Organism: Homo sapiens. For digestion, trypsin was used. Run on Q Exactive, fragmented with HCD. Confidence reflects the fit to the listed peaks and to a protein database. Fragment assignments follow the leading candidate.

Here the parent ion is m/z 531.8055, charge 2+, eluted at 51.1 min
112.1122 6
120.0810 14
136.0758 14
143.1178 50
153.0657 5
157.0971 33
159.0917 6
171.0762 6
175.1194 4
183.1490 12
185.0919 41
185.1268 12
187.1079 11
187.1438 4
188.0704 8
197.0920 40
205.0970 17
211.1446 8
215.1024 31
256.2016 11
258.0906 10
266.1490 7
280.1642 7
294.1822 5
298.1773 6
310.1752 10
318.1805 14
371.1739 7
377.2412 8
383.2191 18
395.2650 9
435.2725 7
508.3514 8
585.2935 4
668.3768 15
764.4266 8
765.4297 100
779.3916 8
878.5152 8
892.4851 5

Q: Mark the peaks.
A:
a2 157.0971
PI-CO internal 183.1490
b2 185.0919
y1 185.1268
PI internal 211.1446
PC[+57.0215] internal 258.0906
b3-H2O 280.1642
b3 298.1773
IPC[+57.0215] internal 371.1739
y6^2+ 383.2191
y3 395.2650
y4 508.3514
y5 668.3768
y6 765.4297
y7 878.5152

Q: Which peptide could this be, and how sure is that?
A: {"SPIPC[+57.0215]LPLR[+10.0083]": "99%"}

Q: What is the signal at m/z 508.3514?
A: At m/z 508.3514 the ion is y4, which denotes the last 4 residues (LPLR), charge 1+.

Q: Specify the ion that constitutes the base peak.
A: That's y6 at m/z 765.4297, in other words the last 6 residues (PCLPLR), charge 1+.

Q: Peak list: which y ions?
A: y1, y3, y4, y5, y6 and y7.

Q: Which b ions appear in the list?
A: b2 and b3.